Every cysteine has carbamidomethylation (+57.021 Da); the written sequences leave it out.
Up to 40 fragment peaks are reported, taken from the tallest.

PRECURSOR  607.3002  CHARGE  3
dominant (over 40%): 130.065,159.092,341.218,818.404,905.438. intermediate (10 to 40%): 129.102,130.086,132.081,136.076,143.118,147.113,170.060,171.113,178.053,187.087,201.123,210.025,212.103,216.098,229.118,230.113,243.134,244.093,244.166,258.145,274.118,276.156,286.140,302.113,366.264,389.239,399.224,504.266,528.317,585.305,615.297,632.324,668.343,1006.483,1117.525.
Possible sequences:
1. LGIDWTQTSWQDLEK [0.99]
Mods: none
Elemental formula: C82H122N20O27
Calculated mass: 1818.8788 Da
Explained intensity: 72%
Cleavages seen: 11 of 14
Neutral mass: 1818.879 Da
Explained peaks: {"147.113": "y1", "276.156": "y2", "389.239": "y3", "504.266": "y4", "632.324": "y5", "818.404": "y6", "905.438": "y7", "1006.483": "y8", "171.113": "b2", "399.224": "b4", "585.305": "b5", "129.102": "y1-H2O", "130.086": "y1-NH3", "258.145": "y2-H2O", "615.297": "y5-NH3", "1117.525": "y9-NH3", "668.343": "b6-H2O", "143.118": "a2", "201.123": "int. ID-CO", "212.103": "int. TQ-H2O", "216.098": "int. QD-CO", "229.118": "int. ID", "230.113": "int. TQ", "243.134": "int. LE", "244.093": "int. QD", "274.118": "int. SW", "286.140": "int. GID", "302.113": "int. DW", "159.092": "immonium W"}

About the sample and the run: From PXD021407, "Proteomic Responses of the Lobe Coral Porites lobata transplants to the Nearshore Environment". The sample was sourced from Porites lobata. Reciprocal transplant experiment with lobe coral colonies from a polluted nearshore site and a less polluted offshore site, testing whether the populations are locally adapted. Fragments of three colonies per population were back- or cross-transplanted for 30 days (4 origin-by-site treatments) and the coral host proteome was compared. Sample conditions: material: coral fragment; extract: host S9 post-mitochondrial protein fraction, tryptic digest. The protease here was trypsin. How were the spectra acquired? On Q Exactive, using HCD.